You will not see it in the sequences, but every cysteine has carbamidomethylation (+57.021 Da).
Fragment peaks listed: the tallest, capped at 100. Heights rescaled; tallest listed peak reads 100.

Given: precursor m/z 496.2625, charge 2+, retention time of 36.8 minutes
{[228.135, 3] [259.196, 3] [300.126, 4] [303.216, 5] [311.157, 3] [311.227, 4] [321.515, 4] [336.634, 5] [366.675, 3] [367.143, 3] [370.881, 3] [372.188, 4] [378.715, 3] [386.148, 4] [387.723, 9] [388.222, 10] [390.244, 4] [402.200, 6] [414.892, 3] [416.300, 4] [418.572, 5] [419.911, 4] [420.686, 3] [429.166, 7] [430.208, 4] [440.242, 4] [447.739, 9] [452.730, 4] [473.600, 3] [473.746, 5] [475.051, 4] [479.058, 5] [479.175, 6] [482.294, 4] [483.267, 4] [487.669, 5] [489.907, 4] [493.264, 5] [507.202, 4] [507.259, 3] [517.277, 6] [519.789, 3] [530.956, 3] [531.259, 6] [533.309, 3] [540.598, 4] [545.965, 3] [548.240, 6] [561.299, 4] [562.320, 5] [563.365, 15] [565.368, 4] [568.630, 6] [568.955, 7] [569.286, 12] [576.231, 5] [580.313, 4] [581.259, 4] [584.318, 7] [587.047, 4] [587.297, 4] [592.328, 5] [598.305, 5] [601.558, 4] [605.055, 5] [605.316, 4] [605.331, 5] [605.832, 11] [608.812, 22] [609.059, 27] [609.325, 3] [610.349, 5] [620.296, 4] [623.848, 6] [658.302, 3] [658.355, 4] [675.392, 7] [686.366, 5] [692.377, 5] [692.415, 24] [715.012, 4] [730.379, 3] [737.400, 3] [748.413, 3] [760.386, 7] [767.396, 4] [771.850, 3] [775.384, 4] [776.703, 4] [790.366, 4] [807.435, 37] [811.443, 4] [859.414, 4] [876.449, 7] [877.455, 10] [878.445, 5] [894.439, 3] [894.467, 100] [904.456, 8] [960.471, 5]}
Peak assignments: y2 +KR at 303.216 | y3 +L at 416.300 | y4 +F at 563.365 | y5 +E at 692.415 | y6 +D at 807.435 | y7 +S at 894.467 | y7²⁺ at 447.739 | b4 at 429.166 | b5 +F at 576.231 | y5-NH3 at 675.392 | y7-H2O at 876.449 | y7-NH3 at 877.455 | a5 at 548.240 | internal SDEF at 479.175
First choice: PSDEFLKR (0.99)
Molecular formula: C44H70N12O14; Calculated monoisotopic mass: 990.5134 Da; Error: -3.0 ppm; Observed mass: 990.510 Da; Order taken from the database: K7-R8

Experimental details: Biological source: Adineta vaga. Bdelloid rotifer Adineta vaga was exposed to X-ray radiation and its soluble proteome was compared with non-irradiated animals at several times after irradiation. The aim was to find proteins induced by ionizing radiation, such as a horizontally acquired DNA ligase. The sample: material: whole animal soluble protein extract. Digest: trypsin. Spectra from timsTOF Pro.